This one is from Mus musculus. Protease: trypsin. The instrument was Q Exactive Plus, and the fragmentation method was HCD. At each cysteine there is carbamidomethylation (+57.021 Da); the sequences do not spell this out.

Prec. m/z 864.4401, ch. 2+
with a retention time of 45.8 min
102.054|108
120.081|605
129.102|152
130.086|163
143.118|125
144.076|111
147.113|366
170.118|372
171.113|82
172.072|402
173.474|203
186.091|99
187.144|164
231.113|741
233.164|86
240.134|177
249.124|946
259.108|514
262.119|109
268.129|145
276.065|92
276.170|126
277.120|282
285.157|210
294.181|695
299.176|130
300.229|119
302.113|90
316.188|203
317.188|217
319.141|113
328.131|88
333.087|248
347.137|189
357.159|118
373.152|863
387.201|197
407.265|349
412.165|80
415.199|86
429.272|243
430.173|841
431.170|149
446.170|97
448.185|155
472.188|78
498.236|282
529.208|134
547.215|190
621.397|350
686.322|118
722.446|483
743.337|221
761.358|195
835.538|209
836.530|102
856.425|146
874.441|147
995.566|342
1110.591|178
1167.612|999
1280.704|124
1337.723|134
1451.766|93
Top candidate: EFNGLGDCLTK(+86.04)IFK
Estimated probability: 90%
Next best: -
Modified residues: hydroxyisobutyrylation on K11 | Precursor mass error: +3.3 ppm | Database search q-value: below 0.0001 | Source protein: ADP/ATP translocase 1 (Slc25a4, P48962) | Residues: 153-166
Labelled peaks:
ion	m/z
y1	147.113
y2	294.181
y3	407.265
y4	621.397
y5	722.446
y6	835.538
y7	995.566
y8	1110.591
y9	1167.612
y10	1280.704
y11	1337.723
y12	1451.766
b2	277.120
b4	448.185
y1-H2O	129.102
y1-NH3	130.086
y2-H2O	276.170
b2-H2O	259.108
b3-H2O	373.152
b4-H2O	430.173
a1	102.054
a2	249.124
int GL-CO	143.118
int NG-CO	144.076
int GL	171.113
int NG	172.072
int FN	262.119
int DC	276.065
int NGL	285.157
int TK(+86.04)	316.188
int FNG	319.141
int GDC	333.087
int LTK(+86.04)	429.272
int LGDC	446.170
Imm-F	120.081